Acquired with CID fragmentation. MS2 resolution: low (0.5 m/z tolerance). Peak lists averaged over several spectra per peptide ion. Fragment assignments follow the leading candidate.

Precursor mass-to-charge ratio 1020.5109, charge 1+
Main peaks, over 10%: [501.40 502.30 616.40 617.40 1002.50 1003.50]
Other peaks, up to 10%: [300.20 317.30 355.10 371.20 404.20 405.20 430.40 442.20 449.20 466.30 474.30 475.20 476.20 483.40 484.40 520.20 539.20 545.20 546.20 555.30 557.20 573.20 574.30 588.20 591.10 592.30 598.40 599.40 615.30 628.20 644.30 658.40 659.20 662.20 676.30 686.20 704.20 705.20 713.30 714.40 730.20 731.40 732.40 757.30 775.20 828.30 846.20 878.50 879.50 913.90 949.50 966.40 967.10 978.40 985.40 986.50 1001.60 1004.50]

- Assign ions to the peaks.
  501.40	y5
616.40	y6
1002.50	precursor-H2O
617.40	y6 isotope

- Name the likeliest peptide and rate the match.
  AAFDDAIAAR, confident